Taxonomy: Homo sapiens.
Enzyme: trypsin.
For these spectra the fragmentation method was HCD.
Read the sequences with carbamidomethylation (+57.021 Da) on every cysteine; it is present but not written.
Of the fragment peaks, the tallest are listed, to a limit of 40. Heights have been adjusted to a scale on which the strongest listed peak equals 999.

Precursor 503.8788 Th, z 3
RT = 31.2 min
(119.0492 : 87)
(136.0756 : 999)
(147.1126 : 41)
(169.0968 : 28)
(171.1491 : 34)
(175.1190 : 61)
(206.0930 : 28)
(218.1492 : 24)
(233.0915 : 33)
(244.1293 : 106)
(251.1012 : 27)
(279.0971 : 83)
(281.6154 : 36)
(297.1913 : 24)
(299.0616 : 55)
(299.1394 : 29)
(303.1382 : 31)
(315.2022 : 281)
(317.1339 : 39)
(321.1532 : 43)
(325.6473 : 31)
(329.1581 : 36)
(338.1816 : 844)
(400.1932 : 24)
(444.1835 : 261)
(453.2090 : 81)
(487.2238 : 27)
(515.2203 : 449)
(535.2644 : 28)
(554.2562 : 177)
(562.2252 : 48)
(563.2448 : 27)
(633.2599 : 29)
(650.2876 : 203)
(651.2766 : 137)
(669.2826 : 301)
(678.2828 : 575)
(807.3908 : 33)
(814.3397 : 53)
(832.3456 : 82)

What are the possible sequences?
DRGDAYYDTDYR (0.99)

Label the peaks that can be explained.
- Y immonium, 136.0756
- y2+, 338.1816
- b6+, 678.2828
- b5+, 515.2203
- y5+, 669.2826
- b4+, 444.1835
- a6+, 650.2876
- y4+, 554.2562
- y5-H2O+, 651.2766
- internal YD, 279.0971
- y6+, 832.3456
- y3+, 453.2090
- y1+, 175.1190
- y6-H2O+, 814.3397
- y2-NH3+, 321.1532
- b3+, 329.1581
- a5+, 487.2238
- internal YD-CO, 251.1012
- internal RGDA, 400.1932